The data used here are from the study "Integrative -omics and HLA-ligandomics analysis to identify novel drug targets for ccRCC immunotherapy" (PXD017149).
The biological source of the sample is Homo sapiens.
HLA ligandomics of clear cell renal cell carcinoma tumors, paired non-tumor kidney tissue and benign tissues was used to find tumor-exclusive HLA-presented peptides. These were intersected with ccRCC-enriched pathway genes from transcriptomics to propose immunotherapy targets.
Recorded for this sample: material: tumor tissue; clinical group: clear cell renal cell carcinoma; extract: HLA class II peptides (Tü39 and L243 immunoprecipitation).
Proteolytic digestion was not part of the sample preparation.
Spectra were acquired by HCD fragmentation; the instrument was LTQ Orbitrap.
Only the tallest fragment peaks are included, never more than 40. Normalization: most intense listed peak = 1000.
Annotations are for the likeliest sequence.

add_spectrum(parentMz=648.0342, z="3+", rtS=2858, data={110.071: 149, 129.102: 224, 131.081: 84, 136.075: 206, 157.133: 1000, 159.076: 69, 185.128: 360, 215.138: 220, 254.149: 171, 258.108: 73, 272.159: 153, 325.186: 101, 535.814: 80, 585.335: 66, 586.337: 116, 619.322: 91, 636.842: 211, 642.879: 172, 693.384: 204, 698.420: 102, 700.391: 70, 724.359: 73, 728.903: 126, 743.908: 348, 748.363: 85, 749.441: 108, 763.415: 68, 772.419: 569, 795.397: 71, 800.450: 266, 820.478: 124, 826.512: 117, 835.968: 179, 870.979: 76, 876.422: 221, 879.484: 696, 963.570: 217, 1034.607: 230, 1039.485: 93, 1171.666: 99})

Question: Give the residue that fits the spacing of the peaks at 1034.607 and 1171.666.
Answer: Between the peaks lies a gap of 137.059, matching histidine (H), for which the residue mass is 137.059.

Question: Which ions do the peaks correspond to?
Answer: 215.138 (y2), 585.335 (y5), 698.420 (y6), 826.512 (y7), 963.570 (y8), 1034.607 (y9), 1171.666 (y10), 586.337 (y10^2), 642.879 (y11^2), 700.391 (y12^2), 743.908 (y13^2), 800.450 (y14^2), 835.968 (y15^2), 879.484 (y16^2), 185.128 (b2), 272.159 (b3), 254.149 (b3-18), 325.186 (b4-18), 157.133 (a2), 131.081 (int. SA-28), 159.076 (int. SA), 110.071 (imm(H))

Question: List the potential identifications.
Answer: ALSALSDLHAHKLRVDPV [secure]